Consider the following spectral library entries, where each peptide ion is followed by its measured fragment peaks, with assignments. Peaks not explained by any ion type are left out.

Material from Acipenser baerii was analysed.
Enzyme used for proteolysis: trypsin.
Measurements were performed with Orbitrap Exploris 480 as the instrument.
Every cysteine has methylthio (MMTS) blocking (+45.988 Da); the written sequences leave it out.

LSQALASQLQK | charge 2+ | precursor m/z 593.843
- 101.0707	68 imm. Q
- 130.0858	5 y1-NH3
- 147.1124	17 y1
- 157.1335	3 AL-CO internal
- 173.1281	19 a2
- 183.1130	5 b2-H2O
- 185.1287	7 AL internal
- 198.0862	5 SQ-H2O internal
- 201.1216	13 b2
- 216.0975	24 SQ internal
- 258.1441	13 y2-NH3
- 275.1716	15 y2
- 287.1349	27 SQA internal
- 311.1714	19 b3-H2O
- 313.1864	4 QAL internal
- 329.1814	16 b3
- 372.2242	6 a4
- 382.2086	10 b4-H2O
- 388.2560	21 y3
- 400.2184	33 b4
- 499.2897	6 y4-NH3
- 513.3040	7 b5
- 516.3115	11 y4
- 584.3456	5 b6
- 603.3459	58 y5
- 657.3582	7 y6-NH3
- 674.3835	100 y6
- 787.4668	85 y7
- 858.5043	87 y8
- 968.5518	40 y9-H2O
- 969.5398	17 y9-NH3
- 986.5627	17 y9
- 1055.5813	6 y10-H2O
- 1073.5955	24 y10
Estimated confidence: firm

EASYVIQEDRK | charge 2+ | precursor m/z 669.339
- 102.0560	14 a1
- 129.1026	68 y1-H2O
- 136.0756	59 imm. Y
- 201.0870	14 b2
- 223.1083	16 SY-CO internal
- 251.1039	15 SY internal
- 270.1096	22 b3-H2O
- 288.1196	16 b3
- 303.2163	14 y2
- 433.1801	22 b4-H2O
- 660.3335	34 precursor-H2O 2+
- 675.3475	67 y5
- 788.4285	100 y6
- 887.4890	87 y7
- 1050.5530	39 y8
- 1137.5973	45 y9
Estimated confidence: firm